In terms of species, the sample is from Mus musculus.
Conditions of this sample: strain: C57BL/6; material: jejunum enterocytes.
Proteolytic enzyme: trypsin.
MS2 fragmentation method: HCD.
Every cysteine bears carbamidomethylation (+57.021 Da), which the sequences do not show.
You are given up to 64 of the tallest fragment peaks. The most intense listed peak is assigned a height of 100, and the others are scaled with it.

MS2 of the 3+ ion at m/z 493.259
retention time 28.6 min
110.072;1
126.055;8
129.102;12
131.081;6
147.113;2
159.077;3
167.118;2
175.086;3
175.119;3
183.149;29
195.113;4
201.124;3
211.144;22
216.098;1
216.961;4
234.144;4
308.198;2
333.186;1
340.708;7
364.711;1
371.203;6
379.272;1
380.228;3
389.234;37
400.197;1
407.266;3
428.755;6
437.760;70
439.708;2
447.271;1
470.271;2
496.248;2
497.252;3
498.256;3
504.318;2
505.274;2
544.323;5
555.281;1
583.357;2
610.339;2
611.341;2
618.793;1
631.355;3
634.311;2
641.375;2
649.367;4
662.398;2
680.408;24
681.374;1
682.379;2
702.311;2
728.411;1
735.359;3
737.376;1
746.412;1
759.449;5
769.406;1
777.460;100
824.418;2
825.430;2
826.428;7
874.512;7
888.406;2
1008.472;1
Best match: IKDIAW(+15.99)TEDSKR 40%
Precursor neutral mass: 1476.755 Da
Peak identities: {"175.119": "y(1)", "505.274": "y(4)", "634.311": "y(5)", "735.359": "y(6)", "1008.472": "y(8)", "618.793": "y(10)^2"}